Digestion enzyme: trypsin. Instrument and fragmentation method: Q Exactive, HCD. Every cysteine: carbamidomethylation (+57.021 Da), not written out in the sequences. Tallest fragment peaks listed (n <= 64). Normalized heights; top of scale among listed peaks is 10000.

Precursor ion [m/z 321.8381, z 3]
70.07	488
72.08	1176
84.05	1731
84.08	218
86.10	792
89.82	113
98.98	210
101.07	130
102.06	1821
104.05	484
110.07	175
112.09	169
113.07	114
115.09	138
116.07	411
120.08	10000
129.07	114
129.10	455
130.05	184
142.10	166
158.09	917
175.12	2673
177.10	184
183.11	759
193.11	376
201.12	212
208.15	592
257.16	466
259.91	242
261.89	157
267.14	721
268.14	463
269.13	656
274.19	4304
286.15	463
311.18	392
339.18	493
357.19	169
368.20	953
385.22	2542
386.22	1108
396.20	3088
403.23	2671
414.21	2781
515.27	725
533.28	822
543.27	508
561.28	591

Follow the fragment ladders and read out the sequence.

Precursor m/z 321.8381, charge 3+, neutral mass 962.492 Da.

The y ladder begins at 19.018 (water plus a proton) and is read from the C-terminus:
y1 175.12: +156.10 = R
y2 274.19: +99.07 = V
y3 403.23: +129.04 = E
MH+ exceeds the last y ion by 560.27, corresponding to a gap that this step does not resolve

Series: b; read from: N-terminus; start: a proton (1.007):
b2 286.15: +285.14 = maybe E + R, or V + W; order not shown
b3 357.19: +71.04 = A
b4 414.21: +57.02 = G
b5 561.28: +147.07 = F
Spacing between the final b ion and MH+ minus water: 384.21 = a gap that this step does not resolve

Result: [285.14 Da]AGFEVR, incomplete where a mass is shown.

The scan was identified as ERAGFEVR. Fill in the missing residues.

- ER: calculated 285.144, observed 285.14
Whole peptide: calculated 962.493 Da, measured 962.492.

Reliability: almost certain
Fragment annotation: 72.08 is imm V; 84.05 is imm E-18; 101.07 is int. AG-28; 102.06 is a1; 112.09 is imm R-17; 120.08 is imm F; 129.07 is int. AG; 158.09 is y1-17; 175.12 is y1; 193.11 is y3-18(2+); 257.16 is y2-17; 268.14 is b2-18; 269.13 is b2-17; 274.19 is y2; 286.15 is b2; 339.18 is b3-18; 357.19 is b3; 385.22 is y3-18; 386.22 is a4; 396.20 is b4-18; 403.23 is y3; 414.21 is b4; 533.28 is a5; 543.27 is b5-18; 561.28 is b5